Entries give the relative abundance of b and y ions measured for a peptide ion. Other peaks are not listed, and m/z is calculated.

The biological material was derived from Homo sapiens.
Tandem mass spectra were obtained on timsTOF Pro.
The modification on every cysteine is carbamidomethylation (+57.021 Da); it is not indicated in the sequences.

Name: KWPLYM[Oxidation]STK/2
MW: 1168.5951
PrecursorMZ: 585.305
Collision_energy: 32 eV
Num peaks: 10
315.182 28 b2
335.193 32 y3
412.234 13 b3
482.228 41 y4
645.291 28 y5
758.375 36 y6
835.417 48 b6
855.428 100 y7
1023.497 7 b8
1041.507 13 y8

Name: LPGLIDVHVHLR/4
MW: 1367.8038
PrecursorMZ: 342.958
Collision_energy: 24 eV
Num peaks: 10
268.166 66 b3
288.203 15 y2
331.198 42 y5^2
380.732 100 y6^2
425.262 75 y3
524.330 85 y4
661.389 62 y5
760.458 63 y6
875.485 47 y7
988.569 13 y8

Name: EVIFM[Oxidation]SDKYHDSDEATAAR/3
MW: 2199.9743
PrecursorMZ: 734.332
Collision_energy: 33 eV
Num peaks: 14
342.202 83 b3
418.241 89 y4
489.271 77 b4
618.321 61 y6
691.308 27 b11^2
733.348 100 y7
792.338 73 b13^2
820.380 16 y8
856.859 78 b14^2
856.863 80 y15^2
930.397 38 y16^2
935.406 81 y9
1072.465 75 y10
1235.529 75 y11

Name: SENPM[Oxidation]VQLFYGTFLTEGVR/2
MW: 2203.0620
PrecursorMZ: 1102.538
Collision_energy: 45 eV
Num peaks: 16
274.187 27 y2
331.125 42 b3
331.209 48 y3
561.299 100 y5
575.213 65 b5
674.281 92 b6
674.383 26 y6
802.340 56 b7
821.452 8 y7
915.424 17 b8
922.499 17 y8
979.521 40 y9
1062.492 9 b9
1142.584 43 y10
1289.652 45 y11
1383.625 22 b12

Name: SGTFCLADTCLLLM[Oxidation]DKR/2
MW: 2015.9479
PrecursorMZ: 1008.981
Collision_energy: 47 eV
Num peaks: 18
246.108 36 b3
303.214 100 y2
393.177 73 b4
418.241 66 y3
553.208 75 b5
565.276 51 y4
666.292 73 b6
678.360 93 y5
791.444 49 y6
852.356 30 b8
904.528 52 y7
953.403 47 b9
1064.559 56 y8
1113.434 11 b10
1165.607 51 y9
1280.634 12 y10
1351.671 57 y11
1464.755 28 y12

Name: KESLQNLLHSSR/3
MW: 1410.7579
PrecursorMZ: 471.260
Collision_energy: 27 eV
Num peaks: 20
243.625 17 y4^2
258.145 41 b2
262.151 32 y2
345.177 41 b3
349.183 68 y3
407.227 50 b7^2
413.730 35 y7^2
477.759 53 y8^2
486.242 99 y4
532.298 41 b9^2
534.301 35 y9^2
577.817 42 y10^2
586.320 41 b5
599.326 69 y5
700.362 35 b6
712.410 100 y6
813.446 46 b7
826.453 40 y7
926.531 9 b8
954.512 54 y8

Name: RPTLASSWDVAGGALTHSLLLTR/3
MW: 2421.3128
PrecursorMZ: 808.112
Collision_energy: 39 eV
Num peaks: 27
357.201 20 b7^2
420.259 100 y7^2
468.293 44 b4
470.782 74 y8^2
507.754 63 b9^2
527.324 54 y9^2
539.330 42 b5
557.288 56 b10^2
562.843 70 y10^2
591.354 37 y11^2
619.864 36 y12^2
626.362 51 b6
649.828 38 b13^2
655.383 43 y13^2
685.347 54 b14^2
702.451 44 y6
713.394 19 b7
839.510 34 y7
899.473 41 b8
940.557 25 y8
961.000 43 b19^2
1014.500 23 b9
1017.542 34 b20^2
1053.641 49 y9
1113.569 34 b10
1184.606 23 b11
1241.627 25 b12